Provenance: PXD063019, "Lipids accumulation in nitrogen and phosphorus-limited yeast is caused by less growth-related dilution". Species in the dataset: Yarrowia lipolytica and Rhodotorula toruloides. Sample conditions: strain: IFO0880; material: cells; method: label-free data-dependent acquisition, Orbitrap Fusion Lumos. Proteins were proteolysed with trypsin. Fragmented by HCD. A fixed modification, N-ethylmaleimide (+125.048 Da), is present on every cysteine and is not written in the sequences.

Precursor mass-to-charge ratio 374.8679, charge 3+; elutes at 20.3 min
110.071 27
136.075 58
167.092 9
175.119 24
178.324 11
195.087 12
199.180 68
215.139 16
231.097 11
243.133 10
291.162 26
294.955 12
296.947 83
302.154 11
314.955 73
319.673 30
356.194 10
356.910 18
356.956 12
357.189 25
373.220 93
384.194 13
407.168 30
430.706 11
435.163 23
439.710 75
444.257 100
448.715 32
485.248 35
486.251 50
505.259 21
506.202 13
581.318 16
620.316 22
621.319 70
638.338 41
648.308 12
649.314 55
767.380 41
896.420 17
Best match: LIEEGHAPTR
Estimated probability: 99%
Other contenders: none close
Modified residues: none
Chemical formula: C48H79N15O16
Monoisotopic mass: 1121.5829 Da
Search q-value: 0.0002
Observed mass: 1121.582 Da
Order not shown by the fragments: P8-T9
Fragment annotation: 110.071 = immonium H; 167.092 = int. GH-CO; 175.119 = y1; 195.087 = int. GH; 199.180 = a2; 215.139 = int. IE-CO; 243.133 = int. IE; 291.162 = y5^2; 319.673 = y6^2; 356.194 = y3-NH3; 373.220 = y3; 384.194 = y7^2; 439.710 = y8-H2O^2; 444.257 = y4; 448.715 = y8^2; 505.259 = y9^2; 581.318 = y5; 638.338 = y6; 767.380 = y7; 896.420 = y8